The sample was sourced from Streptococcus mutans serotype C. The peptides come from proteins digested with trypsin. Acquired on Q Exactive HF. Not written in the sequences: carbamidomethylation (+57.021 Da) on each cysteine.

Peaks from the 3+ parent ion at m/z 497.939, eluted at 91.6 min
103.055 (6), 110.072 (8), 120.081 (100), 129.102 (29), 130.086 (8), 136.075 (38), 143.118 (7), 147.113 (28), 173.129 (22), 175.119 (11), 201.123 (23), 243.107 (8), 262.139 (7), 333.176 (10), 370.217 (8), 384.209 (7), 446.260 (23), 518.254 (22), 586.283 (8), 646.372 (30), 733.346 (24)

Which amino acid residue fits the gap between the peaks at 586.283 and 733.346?
The match is phenylalanine (F): gap 147.063, residue mass 147.068.

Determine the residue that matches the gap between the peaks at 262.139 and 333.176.
The gap equals 71.037 and corresponds to alanine (A), which has a residue mass of 71.037.

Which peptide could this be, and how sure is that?
KDLDNFLSIIADK (secure)

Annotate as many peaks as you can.
immonium F = 120.08, y1-H2O = 129.10, y1-NH3 = 130.09, y1 = 147.11, internal LS-CO = 173.13, internal LS = 201.12, y2 = 262.14, y3 = 333.18, y4 = 446.26, b5 = 586.28, y6 = 646.37, b6 = 733.35

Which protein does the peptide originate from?
Adenylosuccinate lyase (purB, P72478), residues 115 to 127.

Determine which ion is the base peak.
The ion observed at m/z 120.081 is immonium F. It represents the immonium ion of phenylalanine.